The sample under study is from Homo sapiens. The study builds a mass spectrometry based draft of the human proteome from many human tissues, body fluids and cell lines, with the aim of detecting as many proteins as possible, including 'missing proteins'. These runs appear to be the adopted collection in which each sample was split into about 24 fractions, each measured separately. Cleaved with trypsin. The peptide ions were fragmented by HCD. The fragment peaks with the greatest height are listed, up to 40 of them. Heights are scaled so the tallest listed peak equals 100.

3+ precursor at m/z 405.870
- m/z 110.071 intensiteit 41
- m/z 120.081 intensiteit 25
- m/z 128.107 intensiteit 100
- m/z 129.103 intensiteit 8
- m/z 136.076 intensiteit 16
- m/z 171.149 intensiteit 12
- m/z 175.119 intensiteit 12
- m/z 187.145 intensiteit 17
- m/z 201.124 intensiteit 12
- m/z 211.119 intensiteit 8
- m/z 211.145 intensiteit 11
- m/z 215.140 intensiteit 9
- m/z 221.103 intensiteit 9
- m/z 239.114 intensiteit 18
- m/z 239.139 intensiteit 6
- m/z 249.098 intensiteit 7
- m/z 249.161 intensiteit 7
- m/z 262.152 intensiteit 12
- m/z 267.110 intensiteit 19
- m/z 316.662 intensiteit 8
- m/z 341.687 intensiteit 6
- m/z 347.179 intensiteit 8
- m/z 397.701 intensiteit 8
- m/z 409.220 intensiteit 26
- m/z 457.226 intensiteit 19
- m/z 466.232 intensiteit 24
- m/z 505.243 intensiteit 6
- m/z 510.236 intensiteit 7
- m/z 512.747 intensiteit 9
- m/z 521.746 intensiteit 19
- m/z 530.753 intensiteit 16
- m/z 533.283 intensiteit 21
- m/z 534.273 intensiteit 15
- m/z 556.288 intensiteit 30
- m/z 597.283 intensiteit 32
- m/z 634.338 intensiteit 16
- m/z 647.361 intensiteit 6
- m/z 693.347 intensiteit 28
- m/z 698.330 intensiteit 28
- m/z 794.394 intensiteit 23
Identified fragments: 175.119 is y1 +R | 262.152 is y2 +S | 409.220 is y3 +F | 556.288 is y4 +F | 693.347 is y5 +H | 347.179 is y5^2+ | 794.394 is y6 +T | 397.701 is y6^2+ | 466.232 is y7^2+ +H | 530.753 is y8^2+ +E | 457.226 is y7-H2O^2+ | 521.746 is y8-H2O^2+ | 505.243 is b4-H2O | 128.107 is a1 | 211.119 is int HT-CO | 221.103 is int HT-H2O | 239.114 is int HT | 249.098 is int EH-H2O | 267.110 is int EH | 110.071 is immonium H | 120.081 is immonium F
Ranking:
1) [+42.0106]-LEHTHFFSR, 0.99
Modified residues: acetylation on the N-terminus
Formula: C56H78N16O15
Monoisotopic mass: 1214.5833 Da
Matched intensity: 65%
Measured neutral mass: 1214.588 Da
Order not fixed by the main ion series: none